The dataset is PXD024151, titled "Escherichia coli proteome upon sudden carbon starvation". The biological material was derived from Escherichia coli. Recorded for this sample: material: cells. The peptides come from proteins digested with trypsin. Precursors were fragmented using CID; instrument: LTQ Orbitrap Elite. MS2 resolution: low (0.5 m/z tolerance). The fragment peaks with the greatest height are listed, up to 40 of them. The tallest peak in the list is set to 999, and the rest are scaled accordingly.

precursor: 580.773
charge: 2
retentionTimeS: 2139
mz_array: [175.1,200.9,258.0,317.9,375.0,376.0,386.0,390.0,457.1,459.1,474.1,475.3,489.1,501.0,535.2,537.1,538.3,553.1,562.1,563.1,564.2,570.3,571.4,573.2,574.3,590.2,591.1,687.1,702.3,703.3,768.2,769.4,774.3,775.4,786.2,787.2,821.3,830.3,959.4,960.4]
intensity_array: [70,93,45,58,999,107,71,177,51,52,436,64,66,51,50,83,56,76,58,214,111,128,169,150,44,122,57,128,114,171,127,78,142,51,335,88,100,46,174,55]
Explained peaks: 175.1 y1 +R, 375.0 y3 +PC, 474.1 y4 +V, 573.2 y5 +V, 702.3 y6 +E, 830.3 y7 +Q, 459.1 b5, 687.1 b7 +EV, 786.2 b8 +V, 457.1 y4-NH3, 768.2 b8-H2O, 376.0 y3+i, 475.3 y4+i, 574.3 y5+i, 787.2 b8+i
Proposed sequence: ADGSQEVVPCR (0.99)
Calculated mass: 1159.5292 Da
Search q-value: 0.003
Protein: Aconitate hydratase A (acnA, P25516)
Taxon: Escherichia coli
Precursor neutral mass: 1159.531 Da